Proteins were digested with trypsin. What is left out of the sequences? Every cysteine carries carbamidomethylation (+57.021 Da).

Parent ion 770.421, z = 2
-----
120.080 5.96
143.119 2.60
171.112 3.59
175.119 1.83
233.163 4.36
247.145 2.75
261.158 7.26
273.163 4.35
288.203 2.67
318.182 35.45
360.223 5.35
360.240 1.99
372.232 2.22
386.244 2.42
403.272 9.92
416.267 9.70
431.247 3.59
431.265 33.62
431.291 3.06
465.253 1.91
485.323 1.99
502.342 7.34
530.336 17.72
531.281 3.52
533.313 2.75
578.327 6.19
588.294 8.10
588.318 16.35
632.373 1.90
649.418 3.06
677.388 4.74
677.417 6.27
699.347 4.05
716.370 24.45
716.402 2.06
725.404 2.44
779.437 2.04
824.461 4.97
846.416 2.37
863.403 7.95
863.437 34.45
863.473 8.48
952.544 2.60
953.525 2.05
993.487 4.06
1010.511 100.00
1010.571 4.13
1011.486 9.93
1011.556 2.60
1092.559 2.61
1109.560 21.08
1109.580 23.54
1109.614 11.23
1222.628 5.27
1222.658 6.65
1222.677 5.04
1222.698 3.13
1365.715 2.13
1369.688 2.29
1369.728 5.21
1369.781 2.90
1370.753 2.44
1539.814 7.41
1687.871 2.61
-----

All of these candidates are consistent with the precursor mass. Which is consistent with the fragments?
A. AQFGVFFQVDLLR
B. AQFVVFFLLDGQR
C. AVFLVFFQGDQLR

C.

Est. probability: 0.99
Fragment assignments: 1010.511 -> y8 | 318.182 -> b3 | 863.437 -> y7 | 431.265 -> b4 | 716.370 -> y6 | 1109.580 -> y9 | 530.336 -> b5 | 588.318 -> y5 | 403.272 -> a4 | 416.267 -> y3 | 502.342 -> a5 | 261.158 -> internal-FL | 1222.658 -> y10 | 120.080 -> imm. F | 1369.728 -> y11 | 824.461 -> b7 | 233.163 -> internal-FL-CO | 993.487 -> y8-NH3 | 699.347 -> y6-NH3 | 171.112 -> b2 | 531.281 -> y4 | 247.145 -> internal-VF | 288.203 -> y2 | 1092.559 -> y9-NH3 | 143.119 -> a2 | 952.544 -> b8 | 846.416 -> y7-NH3 | 1365.715 -> b12 | 175.119 -> y1